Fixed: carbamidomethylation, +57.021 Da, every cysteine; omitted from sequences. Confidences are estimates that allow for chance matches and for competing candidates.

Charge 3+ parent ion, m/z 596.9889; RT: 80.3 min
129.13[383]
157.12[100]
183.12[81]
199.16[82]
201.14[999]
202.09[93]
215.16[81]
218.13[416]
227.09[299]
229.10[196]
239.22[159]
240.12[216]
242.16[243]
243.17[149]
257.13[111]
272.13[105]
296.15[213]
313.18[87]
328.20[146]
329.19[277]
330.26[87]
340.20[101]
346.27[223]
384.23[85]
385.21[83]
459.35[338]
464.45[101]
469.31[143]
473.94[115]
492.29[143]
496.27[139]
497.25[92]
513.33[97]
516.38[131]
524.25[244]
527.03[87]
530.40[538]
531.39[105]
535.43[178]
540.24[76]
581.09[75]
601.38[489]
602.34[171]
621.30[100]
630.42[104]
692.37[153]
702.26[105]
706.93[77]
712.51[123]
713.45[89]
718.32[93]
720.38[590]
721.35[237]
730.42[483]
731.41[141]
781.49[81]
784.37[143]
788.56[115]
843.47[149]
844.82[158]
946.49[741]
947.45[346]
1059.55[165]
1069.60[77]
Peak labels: 201.14 a2+; 946.49 b9+; 720.38 b7+; 530.40 y5+ or b10++; 601.38 y6+; 730.42 y7+; 218.13 y2+; 947.45 b9+ isotope; 459.35 y4+; 329.19 y3-NH3+; 524.25 b5+; 721.35 b7+ isotope; 346.27 y3+; 229.10 b2+; 535.43 y10++; 602.34 y6+ isotope; 1059.55 b10+; 692.37 a7+; 843.47 y8+; 328.20 y3-H2O+; 731.41 y7+ isotope; 496.27 a5+; 473.94 b9++; 630.42 b12++; 621.30 b6+; 513.33 y5-NH3+; 1069.60 y10+
Best match: DLTGHPVPEIEAALQKA (confidence 99%)
Mass error: +1.7 ppm
Matched intensity: 63%
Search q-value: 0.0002
Neutral mass: 1787.945 Da
Residues whose order the peaks leave open: D1-L2, T3-H5, P8-E9, K16-A17

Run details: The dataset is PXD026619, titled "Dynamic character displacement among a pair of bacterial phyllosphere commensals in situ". The study covers Rhizobium sp. Leaf68 and Sphingomonas sp. Leaf257. The proteins underwent trypsin digestion. Mass spectrometer Orbitrap Fusion, fragmentation HCD. MS2 resolution: low (0.5 m/z tolerance).